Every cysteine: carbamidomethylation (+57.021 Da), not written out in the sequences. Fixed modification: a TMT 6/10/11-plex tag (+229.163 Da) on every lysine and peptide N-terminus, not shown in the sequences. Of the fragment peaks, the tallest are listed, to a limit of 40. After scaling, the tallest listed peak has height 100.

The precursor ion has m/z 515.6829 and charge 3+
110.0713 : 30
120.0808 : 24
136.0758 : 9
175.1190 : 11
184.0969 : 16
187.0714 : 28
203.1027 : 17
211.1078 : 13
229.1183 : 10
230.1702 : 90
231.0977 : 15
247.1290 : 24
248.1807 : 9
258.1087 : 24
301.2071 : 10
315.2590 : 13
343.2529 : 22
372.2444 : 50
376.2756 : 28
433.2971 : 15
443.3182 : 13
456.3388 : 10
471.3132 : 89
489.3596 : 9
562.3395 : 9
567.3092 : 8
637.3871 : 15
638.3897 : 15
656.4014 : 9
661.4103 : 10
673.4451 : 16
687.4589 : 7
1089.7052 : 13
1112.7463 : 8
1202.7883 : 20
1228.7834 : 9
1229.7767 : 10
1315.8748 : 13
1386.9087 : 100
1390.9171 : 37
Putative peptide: LIAKVEGK
Estimated probability: 0.99
Lower-ranked matches: none close
PTMs: only the fixed ones
Molecular formula: C63[13C]12H132N13[15N]3O17
Calculated monoisotopic mass: 1544.0270 Da
Precursor error: -0.1 ppm
Matched intensity: 27%
Cleavages seen: 6 of 7
Neutral mass: 1544.027 Da
Order taken from the database: A3-K4
Peak identities: 230.1702: whole tag, 315.2590: a1, 343.2529: b1, 376.2756: y1, 433.2971: y2, 456.3388: b2, 562.3395: y3, 661.4103: y4, 1089.7052: y6, 1112.7463: b6, 1202.7883: y7

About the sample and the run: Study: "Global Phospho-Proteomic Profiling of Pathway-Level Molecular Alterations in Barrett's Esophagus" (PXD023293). Sample species: Homo sapiens. The protease here was trypsin. Acquisition instrument: Q Exactive HF-X. Fragment m/z values are singly charged equivalents where a charge could be assigned, and as recorded otherwise.